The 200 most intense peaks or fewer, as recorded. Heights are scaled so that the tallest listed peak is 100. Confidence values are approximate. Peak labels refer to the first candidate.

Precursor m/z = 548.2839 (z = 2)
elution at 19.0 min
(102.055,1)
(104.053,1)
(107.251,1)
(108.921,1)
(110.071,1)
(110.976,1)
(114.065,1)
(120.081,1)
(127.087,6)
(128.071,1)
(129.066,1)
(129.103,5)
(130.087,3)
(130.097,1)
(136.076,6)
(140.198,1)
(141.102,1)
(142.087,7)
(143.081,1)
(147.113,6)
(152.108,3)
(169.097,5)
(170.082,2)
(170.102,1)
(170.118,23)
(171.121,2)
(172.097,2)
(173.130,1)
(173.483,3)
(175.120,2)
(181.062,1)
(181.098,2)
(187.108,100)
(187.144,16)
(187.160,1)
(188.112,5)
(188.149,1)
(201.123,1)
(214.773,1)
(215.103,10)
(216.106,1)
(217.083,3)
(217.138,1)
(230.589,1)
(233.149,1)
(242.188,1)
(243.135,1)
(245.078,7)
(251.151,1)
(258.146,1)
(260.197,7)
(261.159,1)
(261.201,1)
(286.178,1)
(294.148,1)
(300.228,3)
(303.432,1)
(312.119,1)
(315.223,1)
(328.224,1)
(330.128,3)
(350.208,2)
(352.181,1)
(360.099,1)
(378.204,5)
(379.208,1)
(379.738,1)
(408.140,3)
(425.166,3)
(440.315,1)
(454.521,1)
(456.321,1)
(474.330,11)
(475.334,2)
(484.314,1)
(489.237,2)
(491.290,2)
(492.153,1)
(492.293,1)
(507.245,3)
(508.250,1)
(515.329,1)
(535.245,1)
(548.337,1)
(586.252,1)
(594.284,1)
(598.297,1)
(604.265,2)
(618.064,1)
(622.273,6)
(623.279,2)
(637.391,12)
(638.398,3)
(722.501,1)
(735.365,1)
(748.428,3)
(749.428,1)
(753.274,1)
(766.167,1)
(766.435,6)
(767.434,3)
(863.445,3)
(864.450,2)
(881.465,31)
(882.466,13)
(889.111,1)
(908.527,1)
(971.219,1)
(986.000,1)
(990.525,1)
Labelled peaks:
147.113 → y1 +K
260.197 → y2 +L
474.330 → y3 +K[hydroxyisobutyryl]
637.391 → y4 +Y
766.435 → y5 +E
881.465 → y6 +D
215.103 → b2 +DV
330.128 → b3 +D
129.103 → y1-H2O
130.087 → y1-NH3
242.188 → y2-H2O
456.321 → y3-H2O
748.428 → y5-H2O
863.445 → y6-H2O
312.119 → b3-H2O
187.108 → a2
217.083 → int DE-CO
245.078 → int DE
300.228 → int K[hydroxyisobutyryl]L-CO
328.224 → int K[hydroxyisobutyryl]L
350.208 → int YK[hydroxyisobutyryl]-CO
378.204 → int YK[hydroxyisobutyryl]
408.140 → int DEY
489.237 → int EYK[hydroxyisobutyryl]-H2O
491.290 → int YK[hydroxyisobutyryl]L
507.245 → int EYK[hydroxyisobutyryl]
622.273 → int DEYK[hydroxyisobutyryl]
102.055 → imm(E)
136.076 → imm(Y)
188.112 → a2 isotope
216.106 → b2 isotope
261.201 → y2 isotope
379.208 → int YK[hydroxyisobutyryl] isotope
475.334 → y3 isotope
492.293 → int YK[hydroxyisobutyryl]L isotope
508.250 → int EYK[hydroxyisobutyryl] isotope
623.279 → int DEYK[hydroxyisobutyryl] isotope
638.398 → y4 isotope
749.428 → y5-H2O isotope
767.434 → y5 isotope
864.450 → y6-H2O isotope
882.466 → y6 isotope
Interpretation: DVDEYK[hydroxyisobutyryl]LK
P(correct): 90%
Calculated monoisotopic mass: 1094.5496 Da; Error: +3.4 ppm; Source protein: PH and SEC7 domain-containing protein 3 (Psd3, Q2PFD7); Order taken from the database: D1-V2

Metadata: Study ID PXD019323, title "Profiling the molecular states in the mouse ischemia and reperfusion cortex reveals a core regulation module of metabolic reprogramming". The sample originates from Mus musculus. Proteolysis: trypsin. Fragment spectra were generated by HCD and measured on Q Exactive Plus.